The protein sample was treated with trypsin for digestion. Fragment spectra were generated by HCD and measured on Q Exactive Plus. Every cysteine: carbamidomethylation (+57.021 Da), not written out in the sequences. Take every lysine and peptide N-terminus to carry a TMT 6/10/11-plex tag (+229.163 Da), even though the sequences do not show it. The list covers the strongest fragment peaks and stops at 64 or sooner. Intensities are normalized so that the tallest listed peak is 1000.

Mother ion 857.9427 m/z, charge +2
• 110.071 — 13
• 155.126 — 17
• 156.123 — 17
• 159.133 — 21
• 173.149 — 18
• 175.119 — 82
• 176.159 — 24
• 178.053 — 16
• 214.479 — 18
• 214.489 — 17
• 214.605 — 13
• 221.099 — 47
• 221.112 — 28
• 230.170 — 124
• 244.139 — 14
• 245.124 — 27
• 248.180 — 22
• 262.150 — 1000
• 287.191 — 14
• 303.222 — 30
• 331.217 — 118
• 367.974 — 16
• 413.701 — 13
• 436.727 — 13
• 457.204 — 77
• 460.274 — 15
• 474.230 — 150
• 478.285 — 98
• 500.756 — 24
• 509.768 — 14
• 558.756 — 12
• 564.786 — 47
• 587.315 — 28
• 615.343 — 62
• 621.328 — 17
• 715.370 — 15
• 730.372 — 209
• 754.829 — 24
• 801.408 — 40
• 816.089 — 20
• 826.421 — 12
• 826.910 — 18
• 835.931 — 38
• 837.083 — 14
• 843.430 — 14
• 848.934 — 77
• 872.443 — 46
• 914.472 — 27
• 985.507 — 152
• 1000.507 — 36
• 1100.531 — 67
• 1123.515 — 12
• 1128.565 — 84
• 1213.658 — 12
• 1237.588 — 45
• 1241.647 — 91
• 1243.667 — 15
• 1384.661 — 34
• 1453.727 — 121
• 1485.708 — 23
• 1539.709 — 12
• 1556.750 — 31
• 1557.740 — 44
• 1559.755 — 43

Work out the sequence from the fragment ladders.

Precursor m/z 857.9427, charge 2+, neutral mass 1713.871 Da.

y series, read from the C-terminus, beginning at water plus a proton (19.018):
y1 175.119: +156.101 = R
y2 262.150: +87.031 = S
y4 474.230: +212.080 = a gap that fits D + P (order open)
y5 587.315: +113.085 = L/I
y6 715.370: +128.055 = Q
y7 843.430: +128.060 = Q
y8 914.472: +71.042 = A
y9 985.507: +71.035 = A
y10 1100.531: +115.024 = D
y11 1237.588: +137.057 = H
y12 1384.661: +147.073 = F
From the final y ion to the full peptide (MH+): 330.22 = T with the terminal +229.16

b series (read from the N-terminus; start 1.007, a proton):
b1 331.217: +330.210 = T with the terminal +229.16
b2 478.285: +147.068 = F
b3 615.343: +137.058 = H
b4 730.372: +115.029 = D
b5 801.408: +71.036 = A
b6 872.443: +71.035 = A
b7 1000.507: +128.064 = Q
b8 1128.565: +128.058 = Q
b9 1241.647: +113.082 = L/I
b11 1453.727: +212.080 = a gap that fits D + P (order open)
MH+ minus water minus the last b ion: 243.14 = a gap that fits R + S (order open)

Combined: TFHDAAQQL(212.080 Da)SR. These steps give only the mass of each gap. Leu and Ile weigh the same, so both are written L.

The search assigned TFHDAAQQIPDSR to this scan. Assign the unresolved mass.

Gap 212.080 -> PD (212.080)
Its calculated mass is 1713.864 Da, and the precursor gives 1713.871.

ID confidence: 99%
Fragment matches: y1+ at 175.119 | y2+ at 262.150 | y4+ at 474.230 | y5+ at 587.315 | y6+ at 715.370 | y7+ at 843.430 | y8+ at 914.472 | y9+ at 985.507 | y10+ at 1100.531 | y11+ at 1237.588 | y12+ at 1384.661 | b1+ at 331.217 | b2+ at 478.285 | b3+ at 615.343 | b4+ at 730.372 | b5+ at 801.408 | b6+ at 872.443 | b6++ at 436.727 | b7+ at 1000.507 | b7++ at 500.756 | b8+ at 1128.565 | b8++ at 564.786 | b9+ at 1241.647 | b9++ at 621.328 | b11+ at 1453.727 | y2-H2O+ at 244.139 | y2-NH3+ at 245.124 | y4-NH3+ at 457.204 | b2-H2O+ at 460.274 | a1+ at 303.222 | a9+ at 1213.658 | parent-H2O++ at 848.934 | Imm-H at 110.071 | tag ion at 230.170